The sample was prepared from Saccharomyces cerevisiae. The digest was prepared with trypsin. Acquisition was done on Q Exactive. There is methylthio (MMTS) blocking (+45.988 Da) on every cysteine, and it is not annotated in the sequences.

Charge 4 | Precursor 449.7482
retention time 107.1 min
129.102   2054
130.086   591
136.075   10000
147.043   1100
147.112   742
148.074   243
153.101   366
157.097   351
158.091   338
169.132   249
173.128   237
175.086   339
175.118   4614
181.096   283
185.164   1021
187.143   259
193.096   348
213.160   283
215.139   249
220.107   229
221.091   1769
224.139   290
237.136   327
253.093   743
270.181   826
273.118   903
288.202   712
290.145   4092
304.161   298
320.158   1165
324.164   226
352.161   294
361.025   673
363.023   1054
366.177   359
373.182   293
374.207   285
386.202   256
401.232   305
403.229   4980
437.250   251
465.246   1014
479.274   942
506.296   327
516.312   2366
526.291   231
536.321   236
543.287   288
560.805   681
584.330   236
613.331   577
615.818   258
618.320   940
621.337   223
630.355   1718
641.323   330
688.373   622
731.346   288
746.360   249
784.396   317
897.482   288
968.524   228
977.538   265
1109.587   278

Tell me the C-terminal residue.
Residue: arginine (R).

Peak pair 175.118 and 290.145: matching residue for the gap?
The distance between the peaks is 115.027, which fits the residue mass of aspartate (D), 115.027.

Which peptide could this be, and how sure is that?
{"YGVIVHDIATPNLIDR": "firm"}

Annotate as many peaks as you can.
int GV-CO 129.102 | immonium Y 136.075 | int GV 157.097 | y1-NH3 158.091 | y1 175.118 | int VI-CO 185.164 | a2 193.096 | int VI 213.160 | b2 221.091 | int VH 237.136 | int HD 253.093 | int GVI 270.181 | y2-NH3 273.118 | y2 290.145 | b3 320.158 | int VHD 352.161 | int HDI 366.177 | y3-NH3 386.202 | y3 403.229 | int IVHD 465.246 | y4 516.312 | y5-NH3 613.331 | y5 630.355 | b13-H2O 2+ 688.373 | b7 784.396 | b8 897.482 | b9 968.524 | y10-H2O 1109.587